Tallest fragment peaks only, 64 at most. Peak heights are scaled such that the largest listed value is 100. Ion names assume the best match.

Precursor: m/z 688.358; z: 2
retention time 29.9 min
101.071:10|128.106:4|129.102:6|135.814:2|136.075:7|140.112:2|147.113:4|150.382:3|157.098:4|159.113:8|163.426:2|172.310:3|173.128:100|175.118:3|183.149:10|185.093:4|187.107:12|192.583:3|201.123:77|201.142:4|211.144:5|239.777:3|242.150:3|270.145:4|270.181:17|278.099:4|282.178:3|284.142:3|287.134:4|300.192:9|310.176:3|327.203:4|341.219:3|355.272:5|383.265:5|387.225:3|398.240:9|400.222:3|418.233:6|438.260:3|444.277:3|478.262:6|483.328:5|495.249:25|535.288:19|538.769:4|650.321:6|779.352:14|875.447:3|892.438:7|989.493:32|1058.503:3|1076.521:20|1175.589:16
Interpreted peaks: {"y(1) +K": 147.113, "y(2) +Y": 310.176, "y(4) +PA": 478.262, "y(5) +G": 535.288, "y(6) +D": 650.321, "y(7) +E": 779.352, "y(8) +I": 892.438, "y(9) +P": 989.493, "y(9)^2": 495.249, "y(10) +S": 1076.521, "y(10)^2": 538.769, "y(11) +V": 1175.589, "b(2) +TV": 201.123, "b(3) +V": 300.192, "b(4) +S": 387.225, "y(1)-18": 129.102, "y(10)-18": 1058.503, "b(3)-18": 282.178, "a(2)": 173.128, "SP-28 internal": 157.098, "VS-28 internal": 159.113, "PI-28 internal": 183.149, "SP internal": 185.093, "VS internal": 187.107, "PI internal": 211.144, "immonium Y": 136.075}
Best candidate: TVVSPIEDGPAYK (confident, 99%)
PTMs: none
Elemental formula: C62H98N14O21
Matched intensity: 77%
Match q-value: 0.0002
Precursor neutral mass: 1374.701 Da

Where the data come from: The protein sample was treated with trypsin for digestion. Spectra from Q Exactive HF, fragmentation method HCD.